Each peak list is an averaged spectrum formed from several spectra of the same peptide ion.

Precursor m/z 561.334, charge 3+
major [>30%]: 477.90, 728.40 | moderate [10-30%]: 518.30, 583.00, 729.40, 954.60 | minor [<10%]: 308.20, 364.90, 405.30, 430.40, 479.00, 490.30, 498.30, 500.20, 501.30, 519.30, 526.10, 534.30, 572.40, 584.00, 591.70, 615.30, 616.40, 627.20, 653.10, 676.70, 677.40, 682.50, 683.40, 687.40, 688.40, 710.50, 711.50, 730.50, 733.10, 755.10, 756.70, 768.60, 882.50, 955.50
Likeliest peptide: IGSFIPIPGIDAAVLAK
Match probability: 0.99
PTMs: none
Chemical formula: C80H132N18O21
Intensity explained: 84%
Annotation:
477.90	y10^2
490.30	a5
500.20	b5-18
518.30	b5
519.30	b5 isotope
572.40	y6
583.00	y12^2
615.30	b6
616.40	b6 isotope
687.40	y7
688.40	y7 isotope
710.50	b7-18
711.50	b7-18 isotope
728.40	b7
729.40	b7 isotope
733.10	b15^2
756.70	y15^2
768.60	b16^2
882.50	b9
954.60	y10
955.50	y10 isotope

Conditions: The sample was obtained from Escherichia coli. Fragmentation type: CID. Fragment m/z values are accurate only to about 0.5.